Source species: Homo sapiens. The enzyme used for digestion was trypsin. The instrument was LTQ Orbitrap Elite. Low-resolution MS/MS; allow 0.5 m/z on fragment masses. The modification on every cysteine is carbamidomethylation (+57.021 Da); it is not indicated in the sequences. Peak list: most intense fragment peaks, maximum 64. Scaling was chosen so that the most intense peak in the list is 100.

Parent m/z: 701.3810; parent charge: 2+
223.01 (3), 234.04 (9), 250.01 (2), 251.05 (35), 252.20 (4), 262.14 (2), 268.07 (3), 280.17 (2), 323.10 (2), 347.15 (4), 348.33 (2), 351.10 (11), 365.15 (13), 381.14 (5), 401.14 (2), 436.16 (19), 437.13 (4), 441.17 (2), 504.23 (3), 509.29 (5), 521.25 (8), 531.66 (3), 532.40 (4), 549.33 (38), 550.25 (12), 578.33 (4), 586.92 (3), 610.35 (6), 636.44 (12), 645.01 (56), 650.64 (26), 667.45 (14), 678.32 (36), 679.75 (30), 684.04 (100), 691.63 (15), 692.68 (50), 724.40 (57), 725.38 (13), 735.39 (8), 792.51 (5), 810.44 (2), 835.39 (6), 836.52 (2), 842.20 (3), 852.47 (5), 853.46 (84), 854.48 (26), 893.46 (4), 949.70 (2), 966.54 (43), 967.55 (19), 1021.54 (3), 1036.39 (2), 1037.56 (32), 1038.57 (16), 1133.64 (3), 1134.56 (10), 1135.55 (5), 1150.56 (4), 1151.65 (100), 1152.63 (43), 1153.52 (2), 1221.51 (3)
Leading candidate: LHNAIEGGTQLSR(+6)
Probability correct: 0.99
Modifications: a heavy SILAC label on R13; Chemical formula: C52[13C]6H98N20O20; Calculated monoisotopic mass: 1400.7468 Da; Error: +0.5 ppm; Bond coverage: 12 of 12; Organism: Homo sapiens
Peak assignments: 1151.65 -> y11, 853.46 -> y8, 724.40 -> y7, 645.01 -> y12^2+, 692.68 -> prec-H2O^2+, 966.54 -> y9, 1152.63 -> y11 iso1, 549.33 -> b5, 678.32 -> b6, 251.05 -> b2, 1037.56 -> y10, 854.48 -> y8 iso1, 436.16 -> b4, 967.55 -> y9 iso1, 1038.57 -> y10 iso1, 667.45 -> y6, 725.38 -> y7 iso1, 365.15 -> b3, 550.25 -> b5 iso1, 1134.56 -> b11, 735.39 -> b7, 521.25 -> a5, 610.35 -> y5, 835.39 -> y8-H2O, 792.51 -> b8, 381.14 -> y3, 509.29 -> y4, 1135.55 -> b11 iso1, 437.13 -> b4 iso1, 347.15 -> b3-H2O, 893.46 -> b9, 532.40 -> b5-NH3, 268.07 -> y2, 1133.64 -> y11-H2O, 223.01 -> a2, 1221.51 -> b12, 1021.54 -> b10, 836.52 -> y8-H2O iso1